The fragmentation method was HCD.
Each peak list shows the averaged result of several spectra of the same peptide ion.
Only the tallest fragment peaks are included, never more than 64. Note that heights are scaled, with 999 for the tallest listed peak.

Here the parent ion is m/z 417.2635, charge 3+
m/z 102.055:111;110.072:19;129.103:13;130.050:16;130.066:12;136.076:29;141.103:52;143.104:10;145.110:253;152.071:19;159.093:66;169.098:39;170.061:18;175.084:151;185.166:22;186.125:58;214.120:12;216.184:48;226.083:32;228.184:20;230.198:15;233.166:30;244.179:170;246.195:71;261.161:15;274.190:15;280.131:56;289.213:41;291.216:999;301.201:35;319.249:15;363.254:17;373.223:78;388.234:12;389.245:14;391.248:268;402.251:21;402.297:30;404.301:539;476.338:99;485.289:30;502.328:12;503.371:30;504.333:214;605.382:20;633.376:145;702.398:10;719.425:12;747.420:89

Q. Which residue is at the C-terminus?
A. The residue is lysine (K).

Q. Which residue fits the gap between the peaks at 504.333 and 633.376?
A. It works out to 129.043, which fits glutamate (E) (residue mass 129.043).

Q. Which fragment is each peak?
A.
291.22 y1
404.30 y2
503.37 y3
244.18 b1
391.25 b2
504.33 b3
633.38 b4
747.42 b5
274.19 y1-NH3
216.18 a1
363.25 a2
476.34 a3
605.38 a4
719.43 a5
186.13 internal NV-CO
214.12 internal NV
233.17 internal FL-CO
261.16 internal FL
102.06 immonium E
145.11 whole tag

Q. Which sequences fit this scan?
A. {"(+144.10)-VFLENVIK(+144.10)": "very high"}

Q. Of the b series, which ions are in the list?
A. b1, b2, b3, b4 and b5.

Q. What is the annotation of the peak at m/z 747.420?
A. Peak m/z 747.420 -> b5: the first 5 residues (VFLEN), charge 1+.

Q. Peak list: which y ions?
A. y1, y2 and y3.